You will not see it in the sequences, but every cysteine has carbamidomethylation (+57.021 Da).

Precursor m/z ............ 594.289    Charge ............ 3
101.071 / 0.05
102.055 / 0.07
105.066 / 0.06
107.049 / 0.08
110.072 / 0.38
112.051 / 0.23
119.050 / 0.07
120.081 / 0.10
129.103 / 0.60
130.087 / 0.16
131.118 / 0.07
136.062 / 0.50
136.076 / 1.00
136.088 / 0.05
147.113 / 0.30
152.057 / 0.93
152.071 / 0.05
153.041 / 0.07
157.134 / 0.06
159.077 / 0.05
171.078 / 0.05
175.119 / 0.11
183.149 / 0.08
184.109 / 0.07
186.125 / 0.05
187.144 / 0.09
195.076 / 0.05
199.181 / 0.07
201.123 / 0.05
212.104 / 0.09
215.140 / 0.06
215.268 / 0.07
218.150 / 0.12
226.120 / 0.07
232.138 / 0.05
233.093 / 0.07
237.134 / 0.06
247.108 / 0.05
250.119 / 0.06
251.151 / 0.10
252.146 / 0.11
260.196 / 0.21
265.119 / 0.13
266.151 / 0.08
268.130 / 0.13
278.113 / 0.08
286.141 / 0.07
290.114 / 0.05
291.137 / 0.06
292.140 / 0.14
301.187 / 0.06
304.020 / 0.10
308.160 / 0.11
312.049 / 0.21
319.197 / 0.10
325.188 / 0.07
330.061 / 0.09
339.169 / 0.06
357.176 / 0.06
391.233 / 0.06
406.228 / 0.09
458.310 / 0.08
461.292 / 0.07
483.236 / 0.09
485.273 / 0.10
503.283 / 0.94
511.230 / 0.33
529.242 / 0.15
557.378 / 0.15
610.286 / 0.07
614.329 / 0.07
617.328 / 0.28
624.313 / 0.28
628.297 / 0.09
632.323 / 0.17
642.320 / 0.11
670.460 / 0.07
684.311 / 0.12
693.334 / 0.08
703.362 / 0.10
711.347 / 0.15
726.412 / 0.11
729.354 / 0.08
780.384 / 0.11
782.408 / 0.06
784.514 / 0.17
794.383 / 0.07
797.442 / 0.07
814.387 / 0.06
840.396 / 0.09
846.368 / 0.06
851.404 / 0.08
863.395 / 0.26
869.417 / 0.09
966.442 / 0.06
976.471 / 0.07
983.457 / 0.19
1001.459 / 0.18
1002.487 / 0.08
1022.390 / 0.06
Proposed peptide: EYVHLSTGNYNPSTAK (high, 99%)
Formula: C78H117N21O27; Monoisotopic mass: 1779.8428 Da; Intensity explained: 51%; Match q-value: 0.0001; From protein: Polyphosphate kinase (ppk, A0AAI8MNP2); Residues: 444-459; Taxon: Helicobacter cinaedi; Neutral mass: 1779.845 Da
Annotated peaks: a1 = 102.055, H immonium = 110.072, y1-18 = 129.103, y1-17 = 130.087, Y immonium = 136.076, y1 = 147.113, internal TG = 159.077, internal NP-28 = 184.109, y2-17 = 201.123, internal NP = 212.104, y2 = 218.150, internal VH = 237.134, internal NY-28 = 250.119, internal HL = 251.151, y5^2 = 252.146, b4^2 = 265.119, internal PST-18 = 268.130, internal NY = 278.113, internal PST = 286.141, y3-18 = 301.187, y3 = 319.197, internal PSTA = 357.176, y4 = 406.228, y5-18 = 485.273, y5 = 503.283, b4-18 = 511.230, b4 = 529.242, a5 = 614.329, y6 = 617.328, b5-18 = 624.313, b5 = 642.320, b6-18 = 711.347, b6 = 729.354, y7 = 780.384, b8-18 = 869.417, b9-18 = 983.457, b9 = 1001.459

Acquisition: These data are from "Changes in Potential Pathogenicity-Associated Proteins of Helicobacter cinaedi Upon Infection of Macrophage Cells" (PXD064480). The analysed material came from Helicobacter cinaedi CCUG 18818 = ATCC BAA-847. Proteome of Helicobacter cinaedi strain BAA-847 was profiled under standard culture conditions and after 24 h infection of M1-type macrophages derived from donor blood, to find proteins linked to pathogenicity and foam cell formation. Experimental condition: strain: ATCC BAA-847. Protease for the digest: trypsin. MS used: Q Exactive HF.